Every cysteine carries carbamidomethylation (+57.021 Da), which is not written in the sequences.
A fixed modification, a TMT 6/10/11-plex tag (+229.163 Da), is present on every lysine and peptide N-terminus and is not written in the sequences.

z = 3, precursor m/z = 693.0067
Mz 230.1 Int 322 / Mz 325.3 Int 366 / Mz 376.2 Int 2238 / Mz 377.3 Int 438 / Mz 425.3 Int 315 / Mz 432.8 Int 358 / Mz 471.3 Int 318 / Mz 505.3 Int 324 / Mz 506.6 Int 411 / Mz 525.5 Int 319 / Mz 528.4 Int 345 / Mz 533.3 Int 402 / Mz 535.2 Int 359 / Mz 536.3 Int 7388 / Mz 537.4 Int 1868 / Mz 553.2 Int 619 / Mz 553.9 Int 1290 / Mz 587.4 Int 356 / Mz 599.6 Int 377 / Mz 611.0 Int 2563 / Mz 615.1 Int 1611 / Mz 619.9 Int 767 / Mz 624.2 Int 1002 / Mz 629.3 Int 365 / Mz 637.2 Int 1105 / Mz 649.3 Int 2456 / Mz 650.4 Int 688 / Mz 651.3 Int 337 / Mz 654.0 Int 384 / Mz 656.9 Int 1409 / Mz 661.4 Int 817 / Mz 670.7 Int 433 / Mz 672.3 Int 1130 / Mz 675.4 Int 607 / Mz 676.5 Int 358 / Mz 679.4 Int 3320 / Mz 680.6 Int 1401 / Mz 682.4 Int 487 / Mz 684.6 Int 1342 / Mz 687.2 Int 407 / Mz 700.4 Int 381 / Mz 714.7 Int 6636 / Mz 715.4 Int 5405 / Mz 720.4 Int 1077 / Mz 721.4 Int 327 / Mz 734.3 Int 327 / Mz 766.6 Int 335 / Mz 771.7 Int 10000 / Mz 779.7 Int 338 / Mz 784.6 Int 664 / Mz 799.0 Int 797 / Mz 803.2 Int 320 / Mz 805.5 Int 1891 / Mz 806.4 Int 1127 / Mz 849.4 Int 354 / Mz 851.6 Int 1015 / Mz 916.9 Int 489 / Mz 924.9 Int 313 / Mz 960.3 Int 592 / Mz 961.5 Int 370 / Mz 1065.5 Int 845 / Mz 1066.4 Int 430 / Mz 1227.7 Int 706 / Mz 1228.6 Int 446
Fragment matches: 376.2 = y1 | 536.3 = y2 | 649.3 = y3 | 325.3 = y3++ | 720.4 = y4 | 849.4 = y5 | 425.3 = y5++ | 637.2 = y8++ | 672.3 = y9++ | 803.2 = y11++ | 587.4 = b3 | 734.3 = b4 | 805.5 = b5 | 1065.5 = b7 | 533.3 = b7++ | 615.1 = b8++ | 679.4 = b9++ | 714.7 = b10++ | 771.7 = b11++ | 851.6 = b12++ | 377.3 = y1 isotope | 537.4 = y2 isotope | 650.4 = y3 isotope | 721.4 = y4 isotope | 806.4 = b5 isotope | 1066.4 = b7 isotope
Best candidate: ENNM[Oxidation]APYYEALCK - 99%
Precursor error: -3.8 ppm | Source protein: 26S proteasome non-ATPase regulatory subunit 6 (Psmd6, Q6PCT9) | Protein positions: 47-59 | Taxon: Rattus norvegicus

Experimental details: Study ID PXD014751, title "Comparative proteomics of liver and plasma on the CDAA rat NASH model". Sample origin: Rattus norvegicus. Sample conditions: strain: Han Wistar (RjHan:WI); time: 12 weeks on diet; diet: CDAA and CSAA animals mixed in one TMT plex. Enzyme used for proteolysis: trypsin. Peptides were fragmented with CID and the spectra were recorded on Orbitrap Fusion Lumos. Fragment tolerance: 0.5 m/z.